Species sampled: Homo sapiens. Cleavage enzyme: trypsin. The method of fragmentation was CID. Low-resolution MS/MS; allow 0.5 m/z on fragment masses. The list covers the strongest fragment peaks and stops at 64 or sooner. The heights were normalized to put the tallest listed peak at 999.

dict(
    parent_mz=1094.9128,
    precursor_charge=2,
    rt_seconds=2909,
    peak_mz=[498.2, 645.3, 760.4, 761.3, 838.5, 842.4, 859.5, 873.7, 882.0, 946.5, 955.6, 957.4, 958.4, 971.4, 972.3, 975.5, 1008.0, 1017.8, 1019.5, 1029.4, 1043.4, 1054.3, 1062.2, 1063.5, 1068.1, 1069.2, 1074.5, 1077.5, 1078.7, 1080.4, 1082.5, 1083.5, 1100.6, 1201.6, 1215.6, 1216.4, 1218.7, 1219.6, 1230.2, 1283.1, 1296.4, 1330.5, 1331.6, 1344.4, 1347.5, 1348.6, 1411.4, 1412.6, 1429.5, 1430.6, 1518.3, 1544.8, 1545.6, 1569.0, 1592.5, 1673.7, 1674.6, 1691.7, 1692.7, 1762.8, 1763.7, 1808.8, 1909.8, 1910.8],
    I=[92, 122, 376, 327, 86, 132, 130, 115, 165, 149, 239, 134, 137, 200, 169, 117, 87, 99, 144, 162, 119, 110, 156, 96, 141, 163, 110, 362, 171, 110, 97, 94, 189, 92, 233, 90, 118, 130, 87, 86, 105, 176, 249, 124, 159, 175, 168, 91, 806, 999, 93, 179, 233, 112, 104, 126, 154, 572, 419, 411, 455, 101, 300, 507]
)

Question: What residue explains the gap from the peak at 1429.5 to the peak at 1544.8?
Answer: The peaks are 115.3 apart, matching aspartate (D) with residue mass 115.0.

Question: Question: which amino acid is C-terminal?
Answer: Asparagine (N)

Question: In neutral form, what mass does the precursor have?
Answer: 2187.811 Da, calculated as (m/z − 1.00728) × 2.

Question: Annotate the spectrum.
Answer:
- y5, 645.3
- y6, 760.4
- y7, 859.5
- y10, 1218.7
- y11, 1347.5
- b7, 842.4
- b8, 971.4
- b9, 1100.6
- b10, 1215.6
- b11, 1330.5
- b12, 1429.5
- b13, 1544.8
- b14, 1691.7
- b15, 1762.8
- b16, 1909.8
- y8-NH3, 957.4
- y10-NH3, 1201.6
- b9-H2O, 1082.5
- b14-H2O, 1673.7
- b10 isotope, 1216.4
- b14 isotope, 1692.7
- b15 isotope, 1763.7

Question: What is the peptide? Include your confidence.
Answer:
1. YFAESDEEEDDVDFAM(ox)FN 0.99